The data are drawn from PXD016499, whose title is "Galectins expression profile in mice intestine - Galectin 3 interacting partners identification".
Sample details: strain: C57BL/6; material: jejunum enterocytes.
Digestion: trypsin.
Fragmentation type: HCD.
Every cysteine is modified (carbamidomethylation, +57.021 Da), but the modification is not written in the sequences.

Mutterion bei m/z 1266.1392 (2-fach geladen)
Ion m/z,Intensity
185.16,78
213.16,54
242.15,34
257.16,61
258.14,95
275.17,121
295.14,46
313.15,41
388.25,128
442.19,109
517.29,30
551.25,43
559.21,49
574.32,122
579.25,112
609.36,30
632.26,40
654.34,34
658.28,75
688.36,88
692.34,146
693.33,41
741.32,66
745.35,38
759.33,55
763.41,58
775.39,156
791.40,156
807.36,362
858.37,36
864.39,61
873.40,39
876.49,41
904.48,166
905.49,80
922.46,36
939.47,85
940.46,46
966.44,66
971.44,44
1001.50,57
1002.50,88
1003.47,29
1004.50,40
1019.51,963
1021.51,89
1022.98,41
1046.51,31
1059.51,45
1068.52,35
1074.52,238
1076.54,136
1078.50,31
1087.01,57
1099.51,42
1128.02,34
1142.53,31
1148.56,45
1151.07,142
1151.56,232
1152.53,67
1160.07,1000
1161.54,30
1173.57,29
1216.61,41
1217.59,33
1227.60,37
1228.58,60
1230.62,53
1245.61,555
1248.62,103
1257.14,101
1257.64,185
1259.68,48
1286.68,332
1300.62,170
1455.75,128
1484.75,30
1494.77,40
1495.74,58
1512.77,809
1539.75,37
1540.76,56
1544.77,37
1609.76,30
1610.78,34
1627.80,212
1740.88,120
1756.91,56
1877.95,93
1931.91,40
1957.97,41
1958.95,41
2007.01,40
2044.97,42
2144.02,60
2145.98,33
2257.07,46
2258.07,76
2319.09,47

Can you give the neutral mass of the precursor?
Multiplying (m/z − 1.00728) by 2 gives a neutral mass of 2530.264 Da.

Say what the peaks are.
{"y2 +QK": 275.17, "y3 +I": 388.25, "y4 +E": 517.29, "y5 +G": 574.32, "y6 +N": 688.36, "y7 +S": 775.39, "y8 +F": 922.46, "y10 +EP": 1148.56, "y11 +P": 1245.61, "y13 +PL": 1455.75, "y15 +DG": 1627.80, "y16 +L": 1740.88, "y17 +H": 1877.95, "y17^2+": 939.47, "y21^2+": 1160.07, "y22^2+ +I": 1216.61, "b2 +VI": 213.16, "b6": 654.34, "b7 +H": 791.40, "b9 +LD": 1019.51, "b10 +G": 1076.54, "b12 +PL": 1286.68, "b14 +PE": 1512.77, "b18": 1957.97, "b20 +GE": 2144.02, "y2-H2O": 257.16, "y2-NH3": 258.14, "y11-H2O": 1227.60, "y11-NH3": 1228.58, "y15-NH3": 1610.78, "y21-H2O^2+": 1151.07, "y21-NH3^2+": 1151.56, "b9-H2O": 1001.50, "b9-NH3": 1002.50, "b10-NH3": 1059.51, "b14-H2O": 1494.77, "b14-NH3": 1495.74, "a2": 185.16, "a7": 763.41, "prec-H2O^2+": 1257.14, "prec-NH3^2+": 1257.64, "IQ internal": 242.15, "PSQ-H2O internal": 295.14, "PSQ internal": 313.15, "PSQE internal": 442.19, "PSQEH internal": 579.25, "PSQEHL internal": 692.34}

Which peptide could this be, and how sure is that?
VIPSQEHLDGPLPEPFSNGEIQK (99%)

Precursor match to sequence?
The calculated m/z comes out at 1266.1425, for an error of -2.6 ppm.